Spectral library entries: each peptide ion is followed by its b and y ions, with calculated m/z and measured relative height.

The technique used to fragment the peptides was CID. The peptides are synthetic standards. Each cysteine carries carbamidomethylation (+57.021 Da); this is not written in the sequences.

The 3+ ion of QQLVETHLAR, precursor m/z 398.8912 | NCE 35
413.233 [100] [y7²⁺],
469.775 [77] [y8²⁺],
359.240 [53] [y3],
246.156 [16] [y2],
496.299 [14] [y4],
370.208 [8] [b3],
597.347 [8] [y5],
598.320 [7] [b5],
175.119 [4] [y1],
726.389 [4] [y6],
257.124 [3] [b2],
510.777 [2] [b9²⁺],
475.259 [2] [b8²⁺],
418.717 [2] [b7²⁺],
699.367 [1] [b6],
825.458 [1] [y7],
180.124 [1] [y3²⁺],
248.653 [1] [y4²⁺],
836.426 [1] [b7],
123.582 [1] [y2²⁺],
938.542 [1] [y8]

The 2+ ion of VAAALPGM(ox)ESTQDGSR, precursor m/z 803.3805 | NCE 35
1180.490 [100] [y11],
590.749 [28] [y11²⁺],
426.271 [16] [b5],
647.291 [13] [y12²⁺],
718.328 [5] [y14²⁺],
1293.574 [5] [y12],
313.187 [4] [b4],
750.338 [4] [y7],
1083.437 [3] [y10],
682.809 [3] [y13²⁺],
879.380 [3] [y8],
663.306 [2] [y6],
319.172 [2] [y3],
434.199 [2] [y4],
856.423 [2] [b9],
727.381 [2] [b8],
1026.416 [2] [y9],
1172.562 [2] [b12],
1287.589 [1] [b13],
562.258 [1] [y5],
242.150 [1] [b3],
943.455 [1] [b10],
1431.642 [1] [b15],
523.324 [1] [b6],
1044.503 [1] [b11],
753.846 [1] [y15²⁺],
1364.611 [1] [y13],
580.345 [1] [b7],
1344.610 [1] [b14],
1435.648 [1] [y14],
513.711 [1] [y9²⁺],
262.151 [1] [y2],
542.222 [1] [y10²⁺],
440.194 [1] [y8²⁺]

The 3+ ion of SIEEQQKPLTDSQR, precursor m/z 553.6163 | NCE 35
408.714 [100] [y7²⁺],
665.341 [62] [y11²⁺],
816.421 [50] [y7],
201.123 [47] [b2],
606.284 [46] [y5],
472.762 [42] [y8²⁺],
843.421 [30] [b7],
715.326 [30] [b6],
422.214 [24] [b7²⁺],
536.791 [24] [y9²⁺],
505.237 [23] [y4],
527.282 [19] [b9²⁺],
390.210 [15] [y3],
459.209 [15] [b4],
330.166 [13] [b3],
719.368 [11] [y6],
587.267 [10] [b5],
470.740 [5] [b8²⁺],
303.646 [5] [y5²⁺],
577.806 [5] [b10²⁺],
1053.557 [2] [b9],
786.405 [2] [y13²⁺],
742.865 [1] [b13²⁺],
944.516 [1] [y8],
175.119 [1] [y1],
940.473 [1] [b8],
253.122 [1] [y4²⁺],
195.608 [1] [y3²⁺],
360.188 [1] [y6²⁺],
1154.605 [1] [b10],
1072.575 [1] [y9]

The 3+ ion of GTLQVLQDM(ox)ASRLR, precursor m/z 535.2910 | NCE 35
666.856 [100] [y11²⁺],
723.398 [61] [y12²⁺],
553.293 [49] [y9²⁺],
602.827 [47] [y10²⁺],
496.751 [17] [y8²⁺],
499.287 [15] [b5],
432.721 [9] [y7²⁺],
400.219 [6] [b4],
612.372 [4] [b6],
375.208 [3] [y6²⁺],
272.160 [2] [b3],
715.377 [2] [b13²⁺],
159.076 [1] [b2],
740.430 [1] [b7],
301.690 [1] [y5²⁺],
602.373 [1] [y5],
288.203 [1] [y2],
266.172 [1] [y4²⁺],
444.304 [1] [y3],
855.457 [1] [b8],
749.409 [1] [y6],
175.119 [1] [y1],
1002.492 [1] [b9],
222.656 [1] [y3²⁺],
864.436 [1] [y7],
531.336 [1] [y4],
1073.530 [1] [b10]

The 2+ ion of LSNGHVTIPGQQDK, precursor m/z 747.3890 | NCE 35
672.331 [100] [y6],
822.447 [42] [b8],
886.463 [31] [y8],
608.315 [19] [b6],
985.531 [16] [y9],
709.363 [11] [b7],
785.415 [10] [y7],
674.336 [9] [b13²⁺],
509.247 [8] [b5],
647.331 [8] [y12²⁺],
561.799 [7] [y10²⁺],
590.309 [6] [y11²⁺],
518.257 [5] [y4],
575.278 [4] [y5],
1232.638 [3] [b12],
690.847 [3] [y13²⁺],
1122.590 [3] [y10],
1347.665 [3] [b13],
1104.580 [3] [b11],
919.500 [2] [b9],
372.188 [2] [b4],
1179.612 [2] [y11],
976.521 [2] [b10],
390.198 [2] [y3],
460.253 [2] [b9²⁺],
493.269 [2] [y9²⁺],
355.185 [1] [b7²⁺],
262.140 [1] [y2],
488.764 [1] [b10²⁺],
1293.655 [1] [y12],
315.166 [1] [b3]

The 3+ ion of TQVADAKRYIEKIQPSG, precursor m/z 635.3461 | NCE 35
837.962 [100] [y15²⁺],
788.428 [45] [y14²⁺],
822.957 [24] [b14²⁺],
595.830 [11] [y10²⁺],
695.396 [11] [y12²⁺],
230.114 [10] [b2],
758.404 [6] [y7],
758.928 [6] [b13²⁺],
752.910 [5] [y13²⁺],
260.124 [5] [y3],
586.283 [3] [b6],
329.182 [3] [b3],
629.362 [3] [y6],
659.878 [3] [y11²⁺],
515.246 [3] [b5],
573.817 [2] [b10²⁺],
901.992 [1] [y16²⁺],
702.386 [1] [b12²⁺],
517.275 [1] [b9²⁺],
871.483 [1] [b15²⁺],
871.488 [1] [y8],
501.267 [1] [y5],
388.183 [1] [y4],
435.743 [1] [b8²⁺],
400.219 [1] [b4],
870.479 [1] [b8],
1034.552 [1] [y9],
914.999 [1] [b16²⁺],
714.378 [1] [b7],
1190.653 [1] [y10],
1275.669 [1] [b11],
638.338 [1] [b11²⁺],
315.184 [1] [y6²⁺],
1146.627 [1] [b10],
1033.542 [1] [b9],
436.248 [1] [y8²⁺],
1403.764 [1] [b12],
1575.849 [1] [y14],
1318.748 [1] [y11]

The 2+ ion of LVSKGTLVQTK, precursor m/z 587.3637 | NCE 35
481.287 [100] [y9²⁺],
746.441 [78] [y7],
961.568 [42] [y9],
530.822 [16] [y10²⁺],
437.771 [12] [y8²⁺],
798.508 [10] [b8],
475.287 [10] [y4],
874.536 [10] [y8],
689.419 [9] [y6],
926.567 [9] [b9],
213.160 [9] [b2],
248.160 [8] [y2],
376.219 [8] [y3],
1027.615 [6] [b10],
699.440 [6] [b7],
428.287 [4] [b4],
300.192 [3] [b3],
463.787 [3] [b9²⁺],
485.308 [3] [b5],
1060.636 [1] [y10],
514.311 [1] [b10²⁺],
243.158 [1] [b5²⁺],
345.213 [1] [y6²⁺],
373.724 [1] [y7²⁺]

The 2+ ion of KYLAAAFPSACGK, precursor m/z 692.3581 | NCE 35
619.287 [100] [y6],
619.305 [100] [b12²⁺],
766.355 [86] [y7],
837.392 [72] [y8],
908.429 [68] [y9],
979.467 [60] [y10],
765.429 [59] [b7],
1092.551 [49] [y11],
1255.614 [45] [y12],
618.361 [37] [b6],
547.324 [30] [b5],
476.287 [23] [b4],
522.234 [21] [y5],
628.311 [13] [y12²⁺],
405.250 [12] [b3],
1180.582 [9] [b11],
292.166 [8] [b2],
1020.551 [8] [b10],
364.165 [7] [y3],
1237.603 [5] [b12],
949.514 [4] [b9],
435.202 [4] [y4],
590.795 [4] [b11²⁺],
419.200 [3] [y8²⁺],
490.237 [3] [y10²⁺],
862.482 [2] [b8],
431.745 [1] [b8²⁺],
204.134 [1] [y2],
310.147 [1] [y6²⁺],
475.261 [1] [b9²⁺],
383.218 [1] [b7²⁺]

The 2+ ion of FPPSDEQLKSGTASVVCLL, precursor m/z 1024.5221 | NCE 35
1006.524 [100] [y10],
958.975 [41] [b18²⁺],
950.988 [24] [y18²⁺],
902.433 [22] [b17²⁺],
902.461 [22] [y17²⁺],
914.425 [17] [b8],
1643.828 [16] [b16],
1544.759 [12] [b15],
1358.659 [11] [b13],
1134.619 [10] [y11],
822.417 [9] [b16²⁺],
1803.858 [9] [b17],
1803.916 [9] [y17],
862.470 [9] [y8],
1504.804 [8] [y14],
919.492 [8] [y9],
1247.703 [7] [y12],
801.341 [7] [b7],
1042.520 [7] [b9],
1129.552 [6] [b10],
723.349 [6] [b14²⁺],
1375.761 [5] [y13],
1445.691 [5] [b14],
1287.622 [5] [b12],
761.423 [5] [y7],
405.217 [5] [y3],
544.240 [5] [b5],
624.355 [5] [y12²⁺],
504.285 [4] [y4],
772.883 [4] [b15²⁺],
688.384 [4] [y13²⁺],
603.353 [4] [y5],
1186.574 [4] [b11],
690.385 [3] [y6],
673.283 [3] [b6],
679.833 [3] [b13²⁺],
752.906 [3] [y14²⁺],
565.280 [2] [b10²⁺],
810.419 [2] [y15²⁺],
1619.831 [2] [y15],
1706.863 [2] [y16],
429.213 [1] [b4],
342.181 [1] [b3],
644.314 [1] [b12²⁺]

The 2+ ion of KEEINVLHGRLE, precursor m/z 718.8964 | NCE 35
611.326 [100] [y5],
474.267 [76] [y4],
937.521 [69] [y8],
724.410 [60] [y6],
654.849 [52] [y11²⁺],
963.526 [51] [b8],
645.370 [49] [b11²⁺],
1179.648 [30] [y10],
1050.605 [29] [y9],
588.828 [27] [b10²⁺],
823.478 [27] [y7],
826.467 [27] [b7],
590.328 [17] [y10²⁺],
1308.691 [15] [y11],
500.271 [10] [b4],
417.246 [8] [y3],
614.314 [6] [b5],
387.187 [6] [b3],
482.267 [5] [b8²⁺],
258.145 [5] [b2],
525.806 [5] [y9²⁺],
1020.547 [5] [b9],
469.264 [4] [y8²⁺],
357.195 [3] [b6²⁺],
261.145 [2] [y2],
1176.648 [2] [b10],
510.777 [2] [b9²⁺],
1289.732 [2] [b11],
713.383 [1] [b6],
412.243 [1] [y7²⁺],
362.709 [1] [y6²⁺]

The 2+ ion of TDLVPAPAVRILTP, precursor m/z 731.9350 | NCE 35
1034.636 [100] [y10],
674.403 [88] [b13²⁺],
429.234 [31] [b4],
517.821 [21] [y10²⁺],
330.166 [20] [b3],
330.202 [20] [y3],
1246.752 [19] [b12],
1246.788 [19] [y12],
866.546 [11] [y8],
1347.799 [7] [b13],
623.880 [5] [b12²⁺],
623.898 [5] [y12²⁺],
567.338 [5] [b11²⁺],
567.356 [5] [y11²⁺],
597.324 [4] [b6],
599.388 [4] [y5],
217.082 [3] [b2],
217.118 [3] [y2],
1133.668 [3] [b11],
1133.704 [3] [y11],
864.483 [3] [b9],
433.777 [2] [y8²⁺],
937.583 [1] [y9],
526.287 [1] [b5],
1020.584 [1] [b10],
698.456 [1] [y6],
694.377 [1] [b7],
765.414 [1] [b8],
510.795 [1] [b10²⁺],
385.250 [1] [y7²⁺],
469.295 [1] [y9²⁺],
769.493 [1] [y7],
443.286 [1] [y4],
681.411 [1] [y13²⁺]